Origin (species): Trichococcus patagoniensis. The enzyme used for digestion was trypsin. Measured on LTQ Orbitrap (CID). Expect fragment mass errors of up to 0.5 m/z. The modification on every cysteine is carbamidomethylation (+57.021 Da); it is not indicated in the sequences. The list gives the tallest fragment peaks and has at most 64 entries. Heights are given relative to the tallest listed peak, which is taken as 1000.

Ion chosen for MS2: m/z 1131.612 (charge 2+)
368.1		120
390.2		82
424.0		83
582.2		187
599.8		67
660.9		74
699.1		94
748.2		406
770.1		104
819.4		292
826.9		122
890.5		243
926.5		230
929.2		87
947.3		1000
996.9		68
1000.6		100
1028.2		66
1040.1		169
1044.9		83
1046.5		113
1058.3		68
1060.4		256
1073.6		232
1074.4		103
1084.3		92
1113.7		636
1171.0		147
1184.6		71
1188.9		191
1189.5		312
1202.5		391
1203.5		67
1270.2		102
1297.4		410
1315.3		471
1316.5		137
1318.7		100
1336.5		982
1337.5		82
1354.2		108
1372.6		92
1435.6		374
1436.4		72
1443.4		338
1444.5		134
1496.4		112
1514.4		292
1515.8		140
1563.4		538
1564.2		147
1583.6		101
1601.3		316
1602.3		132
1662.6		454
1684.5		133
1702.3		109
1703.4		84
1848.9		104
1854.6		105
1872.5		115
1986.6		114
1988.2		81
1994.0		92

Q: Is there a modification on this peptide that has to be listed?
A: No, none.

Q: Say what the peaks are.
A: 390.2 (y3 +NEK), 748.2 (y7), 819.4 (y8 +A), 890.5 (y9 +A), 947.3 (y10 +G), 1060.4 (y11 +L), 1189.5 (y12 +E), 1336.5 (y13 +F), 1435.6 (y14 +V), 1563.4 (y15 +Q), 1662.6 (y16 +V), 1848.9 (y18 +SV), 996.9 (y20²⁺ +GS), 699.1 (b8), 926.5 (b10 +QV), 1073.6 (b11 +F), 1202.5 (b12 +E), 1315.3 (b13 +L), 1372.6 (b14 +G), 1443.4 (b15 +A), 929.2 (y10-H2O), 582.2 (b7-H2O), 1184.6 (b12-H2O), 1583.6 (b17-H2O), 1203.5 (b12 iso1), 1316.5 (b13 iso1), 1337.5 (y13 iso1), 1444.5 (b15 iso1)

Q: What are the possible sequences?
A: GVIGSSVVQVFELGAASTGLNEK - 99%

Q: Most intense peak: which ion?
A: The signal at m/z 947.3 is annotated y10: the last 10 residues (GAASTGLNEK), charge 1+.

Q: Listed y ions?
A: y3, y7, y8, y9, y10, y11, y12, y13, y14, y15, y16, y18 and y20.